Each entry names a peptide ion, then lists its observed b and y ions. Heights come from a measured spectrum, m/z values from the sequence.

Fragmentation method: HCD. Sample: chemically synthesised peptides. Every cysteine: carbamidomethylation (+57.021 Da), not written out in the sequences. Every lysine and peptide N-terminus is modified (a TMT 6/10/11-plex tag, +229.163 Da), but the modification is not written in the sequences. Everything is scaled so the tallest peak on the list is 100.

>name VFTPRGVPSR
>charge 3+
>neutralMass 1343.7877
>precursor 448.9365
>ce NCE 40
|#|m/z|int|annotation|
|:-:|:-:|:-:|:-:|
|1|175.119|100|y1|
|2|180.106|11|y3²⁺|
|3|262.151|8|y2|
|4|329.239|72|b1|
|5|336.201|1|y6²⁺|
|6|359.204|67|y3|
|7|384.727|21|y7²⁺|
|8|415.758|18|b5²⁺|
|9|435.251|5|y8²⁺|
|10|444.269|21|b6²⁺|
|11|458.272|10|y4|
|12|476.307|58|b2|
|13|493.803|35|b7²⁺|
|14|508.785|14|y9²⁺|
|15|515.294|47|y5|
|16|542.329|3|b8²⁺|
|17|577.355|37|b3|
|18|585.845|14|b9²⁺|
|19|768.448|1|y7|
|20|1016.564|1|y9|
END

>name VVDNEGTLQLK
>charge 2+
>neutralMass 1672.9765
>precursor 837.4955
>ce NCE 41
|#|m/z|int|annotation|
|:-:|:-:|:-:|:-:|
|1|329.239|100|b1|
|2|376.276|58|y1|
|3|428.307|25|b2|
|4|489.360|35|y2|
|5|543.334|68|b3|
|6|617.418|20|y3|
|7|657.377|20|b4|
|8|730.502|8|y4|
|9|786.419|16|b5|
|10|831.550|4|y5|
|11|843.441|16|b6|
|12|888.572|9|y6|
|13|944.489|21|b7|
|14|1017.614|2|y7|
|15|1057.573|8|b8|
|16|1131.657|5|y8|
|17|1185.631|10|b9|
|18|1246.684|2|y9|
|19|1345.752|3|y10|
END

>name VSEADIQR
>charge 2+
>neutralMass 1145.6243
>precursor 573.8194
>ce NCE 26
|#|m/z|int|annotation|
|:-:|:-:|:-:|:-:|
|1|175.119|19|y1|
|2|303.178|3|y2|
|3|329.239|15|b1|
|4|416.262|79|y3|
|5|531.289|2|y4|
|6|545.313|10|b3|
|7|602.326|11|y5|
|8|616.350|3|b4|
|9|731.377|100|b5|
|10|818.400|23|y7|
|11|844.461|15|b6|
|12|972.520|18|b7|
END

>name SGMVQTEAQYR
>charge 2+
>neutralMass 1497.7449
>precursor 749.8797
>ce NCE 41
|#|m/z|int|annotation|
|:-:|:-:|:-:|:-:|
|1|175.119|71|y1|
|2|317.202|28|b1|
|3|338.182|18|y2|
|4|374.224|40|b2|
|5|448.217|2|y7²⁺|
|6|466.241|10|y3|
|7|505.264|100|b3|
|8|537.278|59|y4|
|9|604.333|79|b4|
|10|666.321|10|y5|
|11|732.391|56|b5|
|12|767.368|15|y6|
|13|833.439|24|b6|
|14|895.427|14|y7|
|15|962.481|34|b7|
|16|994.495|15|y8|
|17|1033.519|16|b8|
|18|1125.536|5|y9|
|19|1161.577|6|b9|
|20|1182.557|16|y10|
END